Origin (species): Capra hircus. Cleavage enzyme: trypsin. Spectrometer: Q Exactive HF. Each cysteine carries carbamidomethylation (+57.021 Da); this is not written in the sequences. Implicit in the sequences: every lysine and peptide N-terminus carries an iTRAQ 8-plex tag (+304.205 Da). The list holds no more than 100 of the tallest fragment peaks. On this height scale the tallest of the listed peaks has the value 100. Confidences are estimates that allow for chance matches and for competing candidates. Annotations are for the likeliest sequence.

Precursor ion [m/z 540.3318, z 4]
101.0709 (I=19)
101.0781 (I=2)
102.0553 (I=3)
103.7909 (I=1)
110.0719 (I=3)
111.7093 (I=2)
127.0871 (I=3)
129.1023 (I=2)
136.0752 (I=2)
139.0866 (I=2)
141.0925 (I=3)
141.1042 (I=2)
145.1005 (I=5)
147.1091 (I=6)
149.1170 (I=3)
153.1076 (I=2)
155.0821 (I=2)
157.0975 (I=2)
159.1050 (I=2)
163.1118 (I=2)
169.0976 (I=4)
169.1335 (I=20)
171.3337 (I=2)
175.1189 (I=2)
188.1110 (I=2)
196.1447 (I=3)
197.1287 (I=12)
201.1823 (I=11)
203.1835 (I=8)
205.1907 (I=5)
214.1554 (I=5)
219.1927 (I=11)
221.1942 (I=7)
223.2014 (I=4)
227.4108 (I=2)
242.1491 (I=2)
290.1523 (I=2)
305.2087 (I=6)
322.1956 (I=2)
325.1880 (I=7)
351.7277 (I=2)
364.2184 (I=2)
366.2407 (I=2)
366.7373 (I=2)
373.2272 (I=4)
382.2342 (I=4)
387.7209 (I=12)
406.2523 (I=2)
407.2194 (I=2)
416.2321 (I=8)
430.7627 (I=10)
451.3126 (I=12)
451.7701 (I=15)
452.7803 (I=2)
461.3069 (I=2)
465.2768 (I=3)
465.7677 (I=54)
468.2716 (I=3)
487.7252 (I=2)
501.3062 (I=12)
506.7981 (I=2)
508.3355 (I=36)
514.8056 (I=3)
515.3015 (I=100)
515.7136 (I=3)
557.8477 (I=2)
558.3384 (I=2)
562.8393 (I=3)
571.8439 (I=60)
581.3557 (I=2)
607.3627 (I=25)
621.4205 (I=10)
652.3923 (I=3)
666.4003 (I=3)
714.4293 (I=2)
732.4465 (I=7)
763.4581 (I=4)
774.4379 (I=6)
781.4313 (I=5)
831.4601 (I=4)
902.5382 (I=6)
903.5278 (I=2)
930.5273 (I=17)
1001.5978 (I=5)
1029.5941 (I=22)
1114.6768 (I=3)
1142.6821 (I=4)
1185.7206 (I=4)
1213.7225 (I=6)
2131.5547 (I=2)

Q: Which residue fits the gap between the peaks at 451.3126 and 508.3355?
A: The interval measures 57.0229 and matches glycine (G), residue mass 57.0215.

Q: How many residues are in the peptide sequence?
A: Residue count: 15.

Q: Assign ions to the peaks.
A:
mz,ion
451.3126,y1 +K
508.3355,y2 +G
621.4205,y3 +L
461.3069,b1 +R
774.4379,b4 +TPN[+0.9840]
387.7209,b4++
831.4601,b5 +G
416.2321,b5++
930.5273,b6 +V
465.7677,b6++
1029.5941,b7 +V
515.3015,b7++
1142.6821,b8 +L
571.8439,b8++
1213.7225,b9 +A
607.3627,b9++
732.4465,y4-NH3
562.8393,b8-H2O++
902.5382,a6
1001.5978,a7
1114.6768,a8
1185.7206,a9
129.1023,int GV-CO
157.0975,int GV
169.0976,int AP
169.1335,int PV-CO
197.1287,int PV
214.1554,int QL-CO
242.1491,int QL
325.1880,int PVQ
101.0709,Imm-Q
305.2087,whole tag

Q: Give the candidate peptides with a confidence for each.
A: RTPN[+0.9840]GVVLAPVQLGK, 98%

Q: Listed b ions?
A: b1, b4, b5, b6, b7, b8 and b9.

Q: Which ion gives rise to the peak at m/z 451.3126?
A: Peak at m/z 451.3126, assigned y1: the last residue (K), charge 1+.

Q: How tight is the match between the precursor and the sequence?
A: Calculated m/z 540.3347 implies an error of -5.3 ppm.